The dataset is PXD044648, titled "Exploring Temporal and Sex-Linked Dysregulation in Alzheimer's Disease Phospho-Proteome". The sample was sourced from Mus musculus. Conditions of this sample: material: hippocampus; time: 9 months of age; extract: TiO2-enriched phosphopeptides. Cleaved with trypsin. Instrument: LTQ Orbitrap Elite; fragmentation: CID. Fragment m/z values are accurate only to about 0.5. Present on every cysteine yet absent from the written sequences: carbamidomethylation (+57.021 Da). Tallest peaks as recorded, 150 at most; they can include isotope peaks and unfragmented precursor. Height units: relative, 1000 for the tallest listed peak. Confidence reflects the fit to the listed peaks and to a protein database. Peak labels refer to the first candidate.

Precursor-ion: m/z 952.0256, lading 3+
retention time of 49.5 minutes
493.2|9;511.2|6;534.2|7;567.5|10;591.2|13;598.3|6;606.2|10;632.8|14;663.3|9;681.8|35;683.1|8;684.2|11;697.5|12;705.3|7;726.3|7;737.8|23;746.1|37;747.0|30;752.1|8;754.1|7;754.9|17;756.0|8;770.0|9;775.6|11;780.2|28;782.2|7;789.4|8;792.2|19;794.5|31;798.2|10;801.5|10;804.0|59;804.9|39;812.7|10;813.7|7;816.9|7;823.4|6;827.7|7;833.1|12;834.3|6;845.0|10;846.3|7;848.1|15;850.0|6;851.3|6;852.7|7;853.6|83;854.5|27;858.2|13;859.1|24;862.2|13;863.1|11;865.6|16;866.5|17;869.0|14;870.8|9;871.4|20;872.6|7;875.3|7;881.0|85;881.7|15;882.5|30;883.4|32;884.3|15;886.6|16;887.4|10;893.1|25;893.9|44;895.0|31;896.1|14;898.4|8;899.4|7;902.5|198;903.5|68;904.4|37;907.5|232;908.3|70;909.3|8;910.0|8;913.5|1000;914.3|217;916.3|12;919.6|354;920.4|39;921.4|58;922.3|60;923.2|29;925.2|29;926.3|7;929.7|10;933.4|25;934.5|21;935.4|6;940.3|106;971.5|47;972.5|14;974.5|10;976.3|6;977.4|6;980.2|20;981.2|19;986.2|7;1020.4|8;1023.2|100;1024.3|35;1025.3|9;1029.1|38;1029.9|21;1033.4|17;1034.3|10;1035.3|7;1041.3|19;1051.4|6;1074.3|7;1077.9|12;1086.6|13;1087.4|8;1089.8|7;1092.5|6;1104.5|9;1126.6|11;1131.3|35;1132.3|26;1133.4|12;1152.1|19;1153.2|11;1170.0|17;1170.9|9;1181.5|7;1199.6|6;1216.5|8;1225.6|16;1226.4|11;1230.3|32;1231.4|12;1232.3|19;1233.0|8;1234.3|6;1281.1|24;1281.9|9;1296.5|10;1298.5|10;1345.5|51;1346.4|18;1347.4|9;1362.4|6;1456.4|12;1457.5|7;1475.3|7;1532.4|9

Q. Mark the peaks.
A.
m/z 1131.3: y9
m/z 1345.5: y11
m/z 737.8: y12²⁺
m/z 794.5: y13²⁺
m/z 971.5: y16²⁺
m/z 1029.1: y17²⁺
m/z 913.5: b7
m/z 681.8: b11-H2O²⁺
m/z 804.0: b13-H2O²⁺
m/z 853.6: b14-H2O²⁺
m/z 1023.2: b17-H2O²⁺
m/z 1281.1: b21-H2O²⁺
m/z 907.5: y7 or y15²⁺
m/z 919.6: precursor-H3PO4³⁺
m/z 914.3: b7 isotope
m/z 1132.3: y9 isotope
m/z 1346.4: y11 isotope

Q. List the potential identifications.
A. EEKES[Phospho]DDKPEIEDVGS[Phospho]DEEEEEK
Certainty: secure, 99%

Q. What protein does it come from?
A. Heat shock protein HSP 90-alpha (Hsp90aa1, P07901), residues 248 to 270.

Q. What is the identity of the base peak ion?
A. m/z 913.5: b7, the first 7 residues (EEKESDD), charge 1+.